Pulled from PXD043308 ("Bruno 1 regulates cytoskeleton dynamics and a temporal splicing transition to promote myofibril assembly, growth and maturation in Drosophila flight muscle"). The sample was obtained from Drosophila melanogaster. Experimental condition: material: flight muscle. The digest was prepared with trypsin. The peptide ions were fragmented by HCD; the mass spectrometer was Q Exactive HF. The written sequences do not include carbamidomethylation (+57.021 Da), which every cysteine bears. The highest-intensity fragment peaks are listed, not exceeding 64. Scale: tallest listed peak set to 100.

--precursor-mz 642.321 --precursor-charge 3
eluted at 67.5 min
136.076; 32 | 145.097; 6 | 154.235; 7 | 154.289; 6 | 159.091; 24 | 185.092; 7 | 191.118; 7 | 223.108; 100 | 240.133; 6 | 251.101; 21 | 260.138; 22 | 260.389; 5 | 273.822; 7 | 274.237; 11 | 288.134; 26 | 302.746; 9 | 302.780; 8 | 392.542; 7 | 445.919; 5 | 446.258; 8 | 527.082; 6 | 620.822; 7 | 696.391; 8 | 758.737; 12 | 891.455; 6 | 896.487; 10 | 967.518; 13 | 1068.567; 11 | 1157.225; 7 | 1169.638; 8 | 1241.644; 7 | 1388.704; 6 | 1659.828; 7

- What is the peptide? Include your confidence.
  SYTWFATTAAEHLGIEK 99%

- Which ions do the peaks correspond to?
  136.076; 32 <imm(Y)> | 145.097; 6 <?> | 154.235; 7 <?> | 154.289; 6 <?> | 159.091; 24 <imm(W)> | 185.092; 7 <?> | 191.118; 7 <?> | 223.108; 100 <a2> | 240.133; 6 <?> | 251.101; 21 <b2> | 260.138; 22 <int TW-CO> | 260.389; 5 <?> | 273.822; 7 <?> | 274.237; 11 <?> | 288.134; 26 <int TW> | 302.746; 9 <?> | 302.780; 8 <?> | 392.542; 7 <?> | 445.919; 5 <?> | 446.258; 8 <y4> | 527.082; 6 <?> | 620.822; 7 <y12^2+> | 696.391; 8 <y6> | 758.737; 12 <?> | 891.455; 6 <?> | 896.487; 10 <y8> | 967.518; 13 <y9> | 1068.567; 11 <y10> | 1157.225; 7 <?> | 1169.638; 8 <y11> | 1241.644; 7 <?> | 1388.704; 6 <?> | 1659.828; 7 <?>

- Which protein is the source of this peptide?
  Small ribosomal subunit protein uS10m (mRpS10, Q9VFB2), residues 70 to 86 (other genes whose proteins hold it: 1).